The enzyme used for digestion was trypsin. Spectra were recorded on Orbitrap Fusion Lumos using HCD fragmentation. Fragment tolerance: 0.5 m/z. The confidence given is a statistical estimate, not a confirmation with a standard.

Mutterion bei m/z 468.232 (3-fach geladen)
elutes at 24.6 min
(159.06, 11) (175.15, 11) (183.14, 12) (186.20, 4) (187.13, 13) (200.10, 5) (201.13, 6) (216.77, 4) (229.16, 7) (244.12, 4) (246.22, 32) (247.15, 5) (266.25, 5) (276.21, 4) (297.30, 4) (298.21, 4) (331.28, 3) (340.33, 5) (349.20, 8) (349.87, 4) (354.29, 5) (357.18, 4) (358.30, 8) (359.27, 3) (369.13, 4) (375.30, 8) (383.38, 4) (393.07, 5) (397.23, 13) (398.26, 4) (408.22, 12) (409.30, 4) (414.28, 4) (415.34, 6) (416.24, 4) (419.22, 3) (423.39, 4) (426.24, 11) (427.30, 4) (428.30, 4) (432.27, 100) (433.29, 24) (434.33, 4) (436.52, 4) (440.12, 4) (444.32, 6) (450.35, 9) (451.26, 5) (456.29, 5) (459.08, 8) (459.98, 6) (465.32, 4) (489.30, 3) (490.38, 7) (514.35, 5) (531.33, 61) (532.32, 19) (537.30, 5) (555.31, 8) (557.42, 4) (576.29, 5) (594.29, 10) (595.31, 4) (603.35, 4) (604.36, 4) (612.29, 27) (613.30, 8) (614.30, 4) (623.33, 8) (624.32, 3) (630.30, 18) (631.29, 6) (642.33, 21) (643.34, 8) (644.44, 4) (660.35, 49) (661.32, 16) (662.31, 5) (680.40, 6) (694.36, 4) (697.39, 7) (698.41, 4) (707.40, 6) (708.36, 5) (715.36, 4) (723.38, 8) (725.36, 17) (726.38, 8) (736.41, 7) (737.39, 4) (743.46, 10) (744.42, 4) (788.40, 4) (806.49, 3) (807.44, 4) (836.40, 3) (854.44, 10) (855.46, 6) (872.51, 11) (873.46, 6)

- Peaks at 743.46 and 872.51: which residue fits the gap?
  The observed gap, 129.05, agrees with the residue mass of glutamate (E), 129.04.

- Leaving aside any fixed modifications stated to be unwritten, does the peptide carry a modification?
  No modification to report.

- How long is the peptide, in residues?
  Residues: 13.

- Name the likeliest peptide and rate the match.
  EGKEEGIEVGEAR
Probability correct: 0.99

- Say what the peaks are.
  159.06 -> a2+, 175.15 -> y1+, 187.13 -> b2+, 246.22 -> y2+, 375.30 -> y3+, 414.28 -> y4-H2O+, 426.24 -> b4-H2O+, 432.27 -> y4+, 433.29 -> y4+ 13C, 444.32 -> b4+, 531.33 -> y5+, 532.32 -> y5+ 13C, 555.31 -> b5-H2O+, 612.29 -> b6-H2O+, 630.30 -> b6+, 631.29 -> b6+ 13C, 642.33 -> y6-H2O+, 643.34 -> y6-H2O+ 13C, 660.35 -> y6+, 661.32 -> y6+ 13C, 725.36 -> b7-H2O+, 726.38 -> b7-H2O+ 13C, 743.46 -> b7+, 744.42 -> b7+ 13C, 854.44 -> b8-H2O+, 872.51 -> b8+, 873.46 -> b8+ 13C

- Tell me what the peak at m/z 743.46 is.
  You are looking at b7+ at m/z 743.46, which corresponds to the first 7 residues (EGKEEGI), charge 1+.

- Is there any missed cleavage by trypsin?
  Yes, 1: after K3.

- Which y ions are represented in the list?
  y1, y2, y3, y4, y5 and y6.

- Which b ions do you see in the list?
  b2, b4, b6, b7 and b8.